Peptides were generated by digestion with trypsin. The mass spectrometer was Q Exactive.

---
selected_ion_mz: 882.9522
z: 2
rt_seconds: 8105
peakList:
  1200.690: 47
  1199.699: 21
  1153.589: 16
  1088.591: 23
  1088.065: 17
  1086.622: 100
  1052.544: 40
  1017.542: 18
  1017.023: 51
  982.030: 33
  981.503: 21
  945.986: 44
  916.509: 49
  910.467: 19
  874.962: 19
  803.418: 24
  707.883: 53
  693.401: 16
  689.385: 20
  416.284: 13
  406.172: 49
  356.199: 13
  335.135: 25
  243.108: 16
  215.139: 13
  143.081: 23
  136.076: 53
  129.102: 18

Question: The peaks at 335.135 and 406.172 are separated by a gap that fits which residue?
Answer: That is a gap of 71.037, so it matches alanine (A) (residue mass 71.037).

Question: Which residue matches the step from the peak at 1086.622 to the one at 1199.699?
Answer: The spacing of 113.077 matches leucine or isoleucine (L/I), whose residue mass is 113.084.

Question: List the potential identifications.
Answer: YGNAC[Carbamidomethyl]LGILNGSEVGLK
Assignment confidence: 0.99

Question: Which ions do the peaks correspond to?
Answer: 416.284 is y4; 689.385 is y7; 803.418 is y8; 916.509 is y9; 1086.622 is y11; 1199.699 is y12; 335.135 is b3; 406.172 is b4; 129.102 is y1-18; 243.108 is int(GNA); 136.076 is Imm-Y

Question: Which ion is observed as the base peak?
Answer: Ion: y11. m/z: 1086.622. Corresponds to the last 11 residues (GILNGSEVGLK), charge 1+.

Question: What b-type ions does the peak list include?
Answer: b3 and b4.